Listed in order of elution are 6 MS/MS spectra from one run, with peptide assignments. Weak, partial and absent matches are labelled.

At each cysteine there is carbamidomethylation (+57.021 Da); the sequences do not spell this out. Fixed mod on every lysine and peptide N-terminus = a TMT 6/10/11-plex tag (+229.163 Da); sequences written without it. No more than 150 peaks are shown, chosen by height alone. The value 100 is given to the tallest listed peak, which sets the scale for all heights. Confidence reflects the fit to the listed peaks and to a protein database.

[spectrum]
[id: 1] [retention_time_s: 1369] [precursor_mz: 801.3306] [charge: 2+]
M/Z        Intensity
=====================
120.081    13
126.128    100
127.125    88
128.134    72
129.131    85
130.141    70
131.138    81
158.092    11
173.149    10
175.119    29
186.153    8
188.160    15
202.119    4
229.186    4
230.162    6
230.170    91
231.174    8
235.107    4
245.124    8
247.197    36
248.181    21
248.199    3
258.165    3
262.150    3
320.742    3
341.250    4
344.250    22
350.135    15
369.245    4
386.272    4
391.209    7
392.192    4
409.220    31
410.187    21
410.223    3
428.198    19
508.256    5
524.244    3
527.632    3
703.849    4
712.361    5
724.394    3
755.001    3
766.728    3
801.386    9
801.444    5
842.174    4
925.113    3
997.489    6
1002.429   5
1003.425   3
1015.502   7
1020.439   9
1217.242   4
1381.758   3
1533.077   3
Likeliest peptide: RS(+79.97)TQS(+79.97)EDFSR
Match confidence: 45%
Other candidates: RST(+79.97)QS(+79.97)EDFSR - 30%; RS(+79.97)T(+79.97)QSEDFSR - 20%
Peak identities for the leading candidate: [(120.081, "immonium F"), (126.128, "tag reporter"), (127.125, "tag reporter"), (128.134, "tag reporter"), (129.131, "tag reporter"), (130.141, "tag reporter"), (131.138, "tag reporter"), (158.092, "y1-NH3"), (175.119, "y1"), (230.170, "cleaved tag"), (231.174, "cleaved tag isotope"), (245.124, "y2-NH3"), (262.150, "y2"), (350.135, "int. DFS"), (386.272, "b1"), (391.209, "y3-H2O"), (392.192, "y3-NH3"), (409.220, "y3"), (410.223, "y3 isotope"), (524.244, "y4")]

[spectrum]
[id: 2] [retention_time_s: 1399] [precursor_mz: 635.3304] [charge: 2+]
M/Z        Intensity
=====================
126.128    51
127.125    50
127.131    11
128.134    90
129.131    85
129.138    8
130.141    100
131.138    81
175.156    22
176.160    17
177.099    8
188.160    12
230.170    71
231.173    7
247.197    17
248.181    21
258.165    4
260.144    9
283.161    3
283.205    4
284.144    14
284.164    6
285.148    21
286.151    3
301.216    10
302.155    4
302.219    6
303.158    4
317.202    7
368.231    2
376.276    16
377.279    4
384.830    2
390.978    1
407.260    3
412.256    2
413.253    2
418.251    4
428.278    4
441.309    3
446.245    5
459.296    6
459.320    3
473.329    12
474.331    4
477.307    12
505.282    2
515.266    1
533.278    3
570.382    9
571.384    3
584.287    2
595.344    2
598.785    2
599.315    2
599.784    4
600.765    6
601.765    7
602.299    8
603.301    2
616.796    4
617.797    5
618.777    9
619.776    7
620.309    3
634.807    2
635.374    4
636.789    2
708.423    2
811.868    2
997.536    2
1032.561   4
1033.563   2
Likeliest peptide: SESS(+79.97)PPK
Match confidence: 98%
Matched intensity: 68%
Bond coverage: 6 of 6
Peak identities: [(126.128, "tag reporter"), (127.125, "tag reporter"), (127.131, "tag reporter"), (128.134, "tag reporter"), (129.131, "tag reporter"), (129.138, "tag reporter"), (130.141, "tag reporter"), (131.138, "tag reporter"), (230.170, "cleaved tag"), (231.173, "cleaved tag isotope"), (317.202, "b1"), (376.276, "y1"), (377.279, "y1 isotope"), (418.251, "a2"), (446.245, "b2"), (473.329, "y2"), (474.331, "y2 isotope"), (505.282, "a3"), (515.266, "b3-H2O"), (533.278, "b3"), (570.382, "y3"), (571.384, "y3 isotope"), (602.299, "b4-H3PO4"), (603.301, "b4-H3PO4 isotope")]

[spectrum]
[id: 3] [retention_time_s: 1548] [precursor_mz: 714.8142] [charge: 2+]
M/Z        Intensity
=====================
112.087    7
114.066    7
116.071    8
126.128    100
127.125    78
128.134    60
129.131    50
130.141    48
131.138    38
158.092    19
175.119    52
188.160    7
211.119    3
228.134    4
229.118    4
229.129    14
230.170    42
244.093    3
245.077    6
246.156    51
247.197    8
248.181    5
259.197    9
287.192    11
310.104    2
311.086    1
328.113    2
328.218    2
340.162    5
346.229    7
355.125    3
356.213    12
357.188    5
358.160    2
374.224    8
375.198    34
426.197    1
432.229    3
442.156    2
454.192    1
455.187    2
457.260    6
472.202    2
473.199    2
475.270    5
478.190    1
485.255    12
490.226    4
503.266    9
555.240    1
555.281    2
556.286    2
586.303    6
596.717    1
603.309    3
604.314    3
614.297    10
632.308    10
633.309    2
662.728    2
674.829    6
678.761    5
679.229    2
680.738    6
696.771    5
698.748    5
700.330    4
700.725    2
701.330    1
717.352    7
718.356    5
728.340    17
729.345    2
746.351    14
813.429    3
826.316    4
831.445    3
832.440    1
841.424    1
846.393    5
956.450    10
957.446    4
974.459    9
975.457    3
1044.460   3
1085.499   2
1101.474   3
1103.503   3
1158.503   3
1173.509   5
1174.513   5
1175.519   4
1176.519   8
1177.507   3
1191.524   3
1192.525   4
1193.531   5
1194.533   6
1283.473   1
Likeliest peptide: GS(+79.97)EENLDEAR
Match confidence: 99%
Matched intensity: 76%
Bond coverage: 9 of 9
Peak identities: [(112.087, "immonium R-NH3"), (126.128, "tag reporter"), (127.125, "tag reporter"), (128.134, "tag reporter"), (129.131, "tag reporter"), (130.141, "tag reporter"), (131.138, "tag reporter"), (158.092, "y1-NH3"), (175.119, "y1"), (228.134, "int. NL"), (229.118, "int. LD"), (229.129, "y2-NH3"), (230.170, "cleaved tag"), (244.093, "int. EN"), (245.077, "int. DE"), (246.156, "y2"), (259.197, "a1"), (287.192, "b1"), (356.213, "b2-H3PO4"), (357.188, "y3-H2O"), (358.160, "int. LDE"), (375.198, "y3"), (426.197, "a2"), (454.192, "b2"), (472.202, "int. ENLD"), (473.199, "y4-NH3"), (485.255, "b3-H3PO4"), (490.226, "y4"), (555.240, "a3"), (603.309, "y5"), (614.297, "b4-H3PO4"), (700.330, "y6-NH3"), (701.330, "y6-NH3 isotope"), (717.352, "y6"), (718.356, "y6 isotope"), (728.340, "b5-H3PO4"), (729.345, "b5-H3PO4 isotope"), (826.316, "b5"), (841.424, "b6-H3PO4"), (846.393, "y7"), (956.450, "b7-H3PO4"), (957.446, "b7-H3PO4 isotope"), (1044.460, "y9-H3PO4"), (1085.499, "b8-H3PO4")]

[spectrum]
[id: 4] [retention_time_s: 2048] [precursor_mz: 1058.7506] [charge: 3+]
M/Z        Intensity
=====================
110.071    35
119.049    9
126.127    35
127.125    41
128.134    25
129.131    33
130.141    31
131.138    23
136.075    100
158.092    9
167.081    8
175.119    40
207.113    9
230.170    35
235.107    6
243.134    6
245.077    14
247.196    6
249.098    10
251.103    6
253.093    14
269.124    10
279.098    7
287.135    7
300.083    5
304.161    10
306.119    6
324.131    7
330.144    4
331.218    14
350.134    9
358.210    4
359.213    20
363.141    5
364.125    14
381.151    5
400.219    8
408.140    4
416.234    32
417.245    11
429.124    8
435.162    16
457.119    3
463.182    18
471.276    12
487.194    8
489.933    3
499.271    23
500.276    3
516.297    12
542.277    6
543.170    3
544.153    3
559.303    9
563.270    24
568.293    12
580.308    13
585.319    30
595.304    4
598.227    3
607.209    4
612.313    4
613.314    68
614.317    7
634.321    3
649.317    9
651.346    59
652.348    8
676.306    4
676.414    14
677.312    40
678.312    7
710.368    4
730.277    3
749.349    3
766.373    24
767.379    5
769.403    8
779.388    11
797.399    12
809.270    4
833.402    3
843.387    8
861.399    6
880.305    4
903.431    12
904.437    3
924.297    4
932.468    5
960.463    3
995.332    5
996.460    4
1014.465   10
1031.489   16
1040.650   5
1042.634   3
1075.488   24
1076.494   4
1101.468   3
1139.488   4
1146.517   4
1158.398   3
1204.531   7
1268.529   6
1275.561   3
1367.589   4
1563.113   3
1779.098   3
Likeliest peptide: EGM(+15.99)NPSYDEYADS(+79.97)DEDQHDAYLER
Match confidence: 60%
Other candidates: EGM(+15.99)NPSYDEY(+79.97)ADSDEDQHDAYLER - 35%
Peak identities for the leading candidate: [(110.071, "immonium H"), (126.127, "tag reporter"), (127.125, "tag reporter"), (128.134, "tag reporter"), (129.131, "tag reporter"), (130.141, "tag reporter"), (131.138, "tag reporter"), (136.075, "immonium Y"), (158.092, "y1-NH3"), (175.119, "y1"), (207.113, "int. YA-CO"), (230.170, "cleaved tag"), (235.107, "int. YA"), (243.134, "int. LE"), (245.077, "int. DE"), (251.103, "int. SY"), (253.093, "int. HD"), (279.098, "int. YD"), (287.135, "y2-NH3"), (304.161, "y2"), (324.131, "int. HDA"), (331.218, "a1"), (350.134, "int. YAD"), (359.213, "b1"), (381.151, "int. DQH"), (400.219, "y3-NH3"), (408.140, "int. YDE"), (416.234, "b2"), (417.245, "y3"), (463.182, "int. PSYD"), (487.194, "int. HDAY"), (499.271, "b3-CH4SO"), (500.276, "b3-CH4SO isotope"), (563.270, "b3"), (580.308, "y4"), (613.314, "b4-CH4SO"), (614.317, "b4-CH4SO isotope"), (634.321, "y5-NH3"), (649.317, "a4"), (651.346, "y5"), (652.348, "y5 isotope"), (677.312, "b4"), (678.312, "b4 isotope"), (710.368, "b5-CH4SO"), (749.349, "y6-NH3"), (766.373, "y6"), (767.379, "y6 isotope"), (797.399, "b6-CH4SO"), (833.402, "a6"), (843.387, "b6-H2O"), (861.399, "b6"), (903.431, "y7"), (904.437, "y7 isotope"), (960.463, "b7-CH4SO"), (1014.465, "y8-NH3"), (1031.489, "y8"), (1075.488, "b8-CH4SO"), (1076.494, "b8-CH4SO isotope"), (1139.488, "b8"), (1146.517, "y9"), (1204.531, "b9-CH4SO"), (1268.529, "b9"), (1275.561, "y10"), (1367.589, "b10-CH4SO")]

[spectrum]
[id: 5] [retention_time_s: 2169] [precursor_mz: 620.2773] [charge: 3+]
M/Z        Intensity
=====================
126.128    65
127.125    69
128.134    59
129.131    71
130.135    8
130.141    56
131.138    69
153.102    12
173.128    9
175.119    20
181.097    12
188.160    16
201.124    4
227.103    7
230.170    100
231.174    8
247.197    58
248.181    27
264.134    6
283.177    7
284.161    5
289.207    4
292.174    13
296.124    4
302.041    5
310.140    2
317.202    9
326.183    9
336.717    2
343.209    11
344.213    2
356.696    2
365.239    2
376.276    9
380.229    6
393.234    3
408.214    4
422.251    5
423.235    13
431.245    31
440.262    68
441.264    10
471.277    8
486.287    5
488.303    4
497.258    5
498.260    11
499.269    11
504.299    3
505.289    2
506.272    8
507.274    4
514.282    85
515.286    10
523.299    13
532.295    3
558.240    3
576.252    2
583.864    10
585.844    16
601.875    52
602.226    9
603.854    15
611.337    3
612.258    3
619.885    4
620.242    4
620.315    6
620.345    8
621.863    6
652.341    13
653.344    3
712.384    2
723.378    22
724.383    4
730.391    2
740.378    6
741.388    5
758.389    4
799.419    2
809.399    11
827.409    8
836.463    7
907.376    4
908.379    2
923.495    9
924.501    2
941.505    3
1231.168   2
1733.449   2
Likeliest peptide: SNT(+79.97)PESIAET(+79.97)PPAR
Match confidence: 98%
Matched intensity: 67%
Bond coverage: 6 of 13
Peak identities: [(126.128, "tag reporter"), (127.125, "tag reporter"), (128.134, "tag reporter"), (129.131, "tag reporter"), (130.135, "tag reporter"), (130.141, "tag reporter"), (131.138, "tag reporter"), (175.119, "y1"), (230.170, "cleaved tag"), (231.174, "cleaved tag isotope"), (289.207, "a1"), (317.202, "b1"), (326.183, "y3-NH3"), (343.209, "y3"), (344.213, "y3 isotope"), (422.251, "y4-H2O"), (423.235, "y4-NH3"), (431.245, "b2"), (440.262, "y4"), (441.264, "y4 isotope"), (514.282, "b3-H3PO4"), (515.286, "b3-H3PO4 isotope"), (523.299, "y5-H3PO4"), (611.337, "b4-H3PO4"), (612.258, "b3"), (652.341, "y6-H3PO4"), (653.344, "y6-H3PO4 isotope"), (723.378, "y7-H3PO4"), (724.383, "y7-H3PO4 isotope"), (740.378, "b5-H3PO4"), (741.388, "b5-H3PO4 isotope"), (827.409, "b6-H3PO4"), (836.463, "y8-H3PO4"), (907.376, "b6-H2O"), (908.379, "b6-H2O isotope"), (923.495, "y9-H3PO4"), (924.501, "y9-H3PO4 isotope")]

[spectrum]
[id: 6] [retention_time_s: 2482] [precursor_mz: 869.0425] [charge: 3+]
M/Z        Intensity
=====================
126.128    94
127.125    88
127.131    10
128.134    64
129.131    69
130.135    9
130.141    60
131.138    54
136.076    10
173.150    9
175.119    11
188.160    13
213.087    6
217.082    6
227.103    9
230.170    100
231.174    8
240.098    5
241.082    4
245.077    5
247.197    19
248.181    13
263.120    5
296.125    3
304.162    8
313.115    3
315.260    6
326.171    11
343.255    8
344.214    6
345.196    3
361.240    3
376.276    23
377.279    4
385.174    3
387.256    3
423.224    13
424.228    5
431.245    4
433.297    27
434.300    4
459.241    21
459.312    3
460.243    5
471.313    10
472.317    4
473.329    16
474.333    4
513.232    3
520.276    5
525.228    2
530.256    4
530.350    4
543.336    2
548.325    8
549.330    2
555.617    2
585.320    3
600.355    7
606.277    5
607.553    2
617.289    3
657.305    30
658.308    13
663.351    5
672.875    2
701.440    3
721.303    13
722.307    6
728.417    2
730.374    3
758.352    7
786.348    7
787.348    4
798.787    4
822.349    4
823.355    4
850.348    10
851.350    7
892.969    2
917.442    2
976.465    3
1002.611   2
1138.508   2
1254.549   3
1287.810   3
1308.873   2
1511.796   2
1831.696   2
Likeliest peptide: NDM(+15.99)DEPPPLDYGS(+79.97)GEDDGK
Match confidence: 80%
Other candidates: NDM(+15.99)DEPPPLDY(+79.97)GSGEDDGK - 20%
Peak identities for the leading candidate: [(126.128, "tag reporter"), (127.125, "tag reporter"), (127.131, "tag reporter"), (128.134, "tag reporter"), (129.131, "tag reporter"), (130.135, "tag reporter"), (130.141, "tag reporter"), (131.138, "tag reporter"), (136.076, "immonium Y"), (230.170, "cleaved tag"), (231.174, "cleaved tag isotope"), (326.171, "int. PLD"), (344.214, "b1"), (376.276, "y1"), (377.279, "y1 isotope"), (423.224, "int. PPLD"), (424.228, "int. PPLD isotope"), (431.245, "a2"), (433.297, "y2"), (434.300, "y2 isotope"), (459.241, "b2"), (460.243, "b2 isotope"), (520.276, "int. PPPLD"), (548.325, "y3"), (549.330, "y3 isotope"), (606.277, "b3"), (657.305, "b4-CH4SO"), (658.308, "b4-CH4SO isotope"), (663.351, "y4"), (721.303, "b4"), (722.307, "b4 isotope"), (786.348, "b5-CH4SO"), (787.348, "b5-CH4SO isotope"), (822.349, "a5"), (823.355, "a5 isotope"), (850.348, "b5"), (851.350, "b5 isotope")]

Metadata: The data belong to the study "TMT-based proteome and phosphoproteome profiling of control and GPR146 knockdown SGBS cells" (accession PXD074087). Sample: Homo sapiens. Experimental condition: strain: SGBS; material: preadipocyte cells; extract: TiO2-enriched phosphopeptides; multiplexed conditions: control and GPR146 knockdown, 3 replicates each. The proteins had been digested by trypsin. Instrument: Orbitrap Fusion Lumos; fragmentation: HCD.